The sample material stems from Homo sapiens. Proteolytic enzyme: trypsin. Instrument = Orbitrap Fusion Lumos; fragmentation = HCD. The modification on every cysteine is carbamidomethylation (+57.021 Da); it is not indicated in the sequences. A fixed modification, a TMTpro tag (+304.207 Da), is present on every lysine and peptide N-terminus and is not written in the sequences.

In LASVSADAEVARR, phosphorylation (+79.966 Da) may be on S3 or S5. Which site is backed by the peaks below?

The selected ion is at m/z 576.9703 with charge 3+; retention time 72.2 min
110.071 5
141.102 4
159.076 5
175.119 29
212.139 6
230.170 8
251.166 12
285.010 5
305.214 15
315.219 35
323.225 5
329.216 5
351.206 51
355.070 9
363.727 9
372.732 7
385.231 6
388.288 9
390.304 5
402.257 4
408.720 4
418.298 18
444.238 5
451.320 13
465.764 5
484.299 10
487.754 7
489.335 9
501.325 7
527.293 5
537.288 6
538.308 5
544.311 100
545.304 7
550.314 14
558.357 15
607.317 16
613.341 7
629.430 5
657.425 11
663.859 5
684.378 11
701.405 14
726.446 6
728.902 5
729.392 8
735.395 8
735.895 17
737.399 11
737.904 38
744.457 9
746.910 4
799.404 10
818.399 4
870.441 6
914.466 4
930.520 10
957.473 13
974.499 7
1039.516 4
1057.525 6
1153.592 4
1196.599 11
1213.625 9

It sits on S3: LAS(ph)VSADAEVARR. Judged by y9++ at 487.754, y10++ at 537.288 and y9 at 974.499, the fit is to S3 and not to S5.

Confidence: very high, 99%
Labelled peaks:
* 175.119 = y1 +R
* 402.257 = y3 +AR
* 501.325 = y4 +V
* 251.166 = y4++
* 701.405 = y6 +AE
* 351.206 = y6++
* 408.720 = y7++ +D
* 444.238 = y8++ +A
* 974.499 = y9 +S
* 487.754 = y9++
* 537.288 = y10++ +V
* 418.298 = b1 +L
* 489.335 = b2 +A
* 385.231 = y3-NH3
* 484.299 = y4-NH3
* 613.341 = y5-NH3
* 684.378 = y6-NH3
* 799.404 = y7-NH3
* 870.441 = y8-NH3
* 957.473 = y9-NH3
* 1213.625 = y12-H3PO4
* 607.317 = y12-H3PO4++
* 558.357 = b3-H3PO4
* 657.425 = b4-H3PO4
* 744.457 = b5-H3PO4
* 930.520 = b7-H3PO4
* 728.902 = b12-H3PO4++
* 390.304 = a1
* 544.311 = precursor-H3PO4+++
* 159.076 = internal SA
* 305.214 = intact tag